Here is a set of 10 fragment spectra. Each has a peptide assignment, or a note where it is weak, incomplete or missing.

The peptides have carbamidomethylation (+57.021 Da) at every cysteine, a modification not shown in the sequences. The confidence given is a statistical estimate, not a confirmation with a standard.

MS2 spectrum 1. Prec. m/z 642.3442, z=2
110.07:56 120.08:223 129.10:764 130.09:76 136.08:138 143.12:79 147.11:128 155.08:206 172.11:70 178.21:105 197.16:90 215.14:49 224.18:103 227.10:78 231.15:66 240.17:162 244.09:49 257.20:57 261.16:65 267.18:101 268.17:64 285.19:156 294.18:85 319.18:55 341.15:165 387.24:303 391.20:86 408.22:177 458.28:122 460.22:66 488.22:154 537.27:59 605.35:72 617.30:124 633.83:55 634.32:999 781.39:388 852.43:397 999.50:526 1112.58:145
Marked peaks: none
Candidates, best first: none found

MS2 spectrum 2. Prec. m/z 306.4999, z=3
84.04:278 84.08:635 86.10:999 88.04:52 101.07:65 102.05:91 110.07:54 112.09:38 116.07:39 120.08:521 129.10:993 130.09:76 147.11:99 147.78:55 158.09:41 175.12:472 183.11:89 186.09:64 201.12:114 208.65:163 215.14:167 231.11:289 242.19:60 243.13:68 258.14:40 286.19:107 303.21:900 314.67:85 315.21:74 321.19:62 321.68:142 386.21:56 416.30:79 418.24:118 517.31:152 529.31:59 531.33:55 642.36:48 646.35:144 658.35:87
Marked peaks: none
Candidates, best first: unassigned

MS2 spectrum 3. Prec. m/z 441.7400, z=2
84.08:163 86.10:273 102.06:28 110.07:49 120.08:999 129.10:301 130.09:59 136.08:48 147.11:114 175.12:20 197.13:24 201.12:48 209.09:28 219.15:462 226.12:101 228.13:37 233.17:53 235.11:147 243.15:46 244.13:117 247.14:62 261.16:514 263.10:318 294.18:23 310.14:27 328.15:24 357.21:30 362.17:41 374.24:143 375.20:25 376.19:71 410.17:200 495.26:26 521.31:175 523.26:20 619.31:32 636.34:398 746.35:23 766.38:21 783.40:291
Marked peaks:
y1 147.11
y2 261.16
y3 376.19
y4 523.26
y5 636.34
b2 244.13
b3 357.21
b5 619.31
y1-H2O 129.10
y1-NH3 130.09
y2-H2O 243.15
b2-H2O 226.12
internal-FD-CO 235.11
internal-FD 263.10
imm. K-NH3 84.08
imm. L/I 86.10
imm. F 120.08
Candidates, best first:
1. N(deam)KIFDNK isolated at M+3 (firm, 98%)

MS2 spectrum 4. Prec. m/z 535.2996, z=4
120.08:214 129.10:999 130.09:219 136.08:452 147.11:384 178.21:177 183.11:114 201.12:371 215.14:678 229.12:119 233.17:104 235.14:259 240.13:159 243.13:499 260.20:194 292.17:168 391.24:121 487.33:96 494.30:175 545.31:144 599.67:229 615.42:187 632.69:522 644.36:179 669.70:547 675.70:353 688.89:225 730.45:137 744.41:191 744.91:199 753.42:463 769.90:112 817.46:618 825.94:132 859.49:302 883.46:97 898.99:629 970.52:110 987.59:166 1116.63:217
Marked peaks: none
Candidates, best first: no reliable match

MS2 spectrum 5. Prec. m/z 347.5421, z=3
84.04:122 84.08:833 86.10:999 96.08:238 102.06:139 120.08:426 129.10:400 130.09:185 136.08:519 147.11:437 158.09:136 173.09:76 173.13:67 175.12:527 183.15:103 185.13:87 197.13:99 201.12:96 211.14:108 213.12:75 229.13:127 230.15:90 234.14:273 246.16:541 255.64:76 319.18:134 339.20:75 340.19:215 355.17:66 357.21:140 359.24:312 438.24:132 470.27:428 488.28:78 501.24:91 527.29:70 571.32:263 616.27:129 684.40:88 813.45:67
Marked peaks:
y1 175.12
y2 246.16
y3 359.24
b2 197.13
y1-NH3 158.09
y2-NH3 229.13
imm. L/I 86.10
Candidates, best first:
1. VPTN(deam)RLLAR (good, 85%)
Precursor error: -9.0 ppm

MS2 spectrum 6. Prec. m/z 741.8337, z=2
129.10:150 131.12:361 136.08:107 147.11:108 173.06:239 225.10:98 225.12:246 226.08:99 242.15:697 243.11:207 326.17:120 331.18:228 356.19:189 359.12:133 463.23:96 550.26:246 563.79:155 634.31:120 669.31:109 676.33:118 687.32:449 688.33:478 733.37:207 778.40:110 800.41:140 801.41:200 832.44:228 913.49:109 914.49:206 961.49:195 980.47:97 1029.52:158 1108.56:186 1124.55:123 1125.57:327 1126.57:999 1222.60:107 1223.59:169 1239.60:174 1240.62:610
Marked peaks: none
Candidates, best first: none found

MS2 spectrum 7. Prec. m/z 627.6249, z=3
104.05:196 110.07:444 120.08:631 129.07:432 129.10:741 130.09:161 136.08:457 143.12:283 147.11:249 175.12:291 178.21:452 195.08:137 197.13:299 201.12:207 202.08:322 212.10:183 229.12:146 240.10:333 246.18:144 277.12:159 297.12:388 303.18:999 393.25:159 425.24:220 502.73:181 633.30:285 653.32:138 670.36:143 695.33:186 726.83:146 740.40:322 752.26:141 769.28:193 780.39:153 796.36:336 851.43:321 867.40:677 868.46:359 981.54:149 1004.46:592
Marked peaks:
y1 175.12
y2 303.18
y5 633.30
y6 796.36
y7 867.40
y8 1004.46
y8++ 502.73
y11++ 653.32
y12++ 726.83
b2-H2O 240.10
b3-H2O 297.12
internal-TV 201.12
imm. M 104.05
imm. H 110.07
imm. Y 136.08
Candidates, best first:
1. EQGLM(ox)TTVHAYTNDQR isolated at M+1 (firm, 99%)

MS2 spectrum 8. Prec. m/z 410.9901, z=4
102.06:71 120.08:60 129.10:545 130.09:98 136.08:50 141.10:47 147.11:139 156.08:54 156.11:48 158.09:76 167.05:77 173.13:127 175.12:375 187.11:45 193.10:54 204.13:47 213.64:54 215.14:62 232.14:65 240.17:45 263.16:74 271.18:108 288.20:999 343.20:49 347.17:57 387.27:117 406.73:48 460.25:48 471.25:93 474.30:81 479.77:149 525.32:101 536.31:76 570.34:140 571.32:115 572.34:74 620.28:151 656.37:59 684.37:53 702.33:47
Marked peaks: none
Candidates, best first: unidentified

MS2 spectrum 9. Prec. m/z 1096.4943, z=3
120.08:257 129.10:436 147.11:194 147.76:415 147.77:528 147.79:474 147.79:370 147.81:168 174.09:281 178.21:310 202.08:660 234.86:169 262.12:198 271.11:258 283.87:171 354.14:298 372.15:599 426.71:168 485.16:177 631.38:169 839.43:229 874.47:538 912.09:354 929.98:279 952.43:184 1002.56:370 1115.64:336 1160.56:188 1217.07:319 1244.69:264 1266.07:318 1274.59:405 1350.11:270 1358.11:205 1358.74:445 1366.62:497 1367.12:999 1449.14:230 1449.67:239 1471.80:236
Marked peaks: none
Candidates, best first: none found

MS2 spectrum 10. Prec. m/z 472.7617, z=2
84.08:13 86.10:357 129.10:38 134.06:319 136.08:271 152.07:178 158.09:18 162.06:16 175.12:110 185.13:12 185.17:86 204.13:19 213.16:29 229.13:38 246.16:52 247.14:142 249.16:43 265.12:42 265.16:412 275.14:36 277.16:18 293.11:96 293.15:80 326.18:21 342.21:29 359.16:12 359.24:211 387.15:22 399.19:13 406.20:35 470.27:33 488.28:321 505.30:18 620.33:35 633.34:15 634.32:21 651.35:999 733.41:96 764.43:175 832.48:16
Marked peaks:
y1 175.12
y2 246.16
y3 359.24
y4 488.28
y1-NH3 158.09
y2-NH3 229.13
y3-NH3 342.21
y4-H2O 470.27
imm. L/I 86.10
Candidates, best first:
1. (ac)-VSEVELAR (good, 90%)
Precursor error: +12.0 ppm

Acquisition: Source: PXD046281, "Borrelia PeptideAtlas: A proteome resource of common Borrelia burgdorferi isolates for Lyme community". Organism(s): Borreliella burgdorferi. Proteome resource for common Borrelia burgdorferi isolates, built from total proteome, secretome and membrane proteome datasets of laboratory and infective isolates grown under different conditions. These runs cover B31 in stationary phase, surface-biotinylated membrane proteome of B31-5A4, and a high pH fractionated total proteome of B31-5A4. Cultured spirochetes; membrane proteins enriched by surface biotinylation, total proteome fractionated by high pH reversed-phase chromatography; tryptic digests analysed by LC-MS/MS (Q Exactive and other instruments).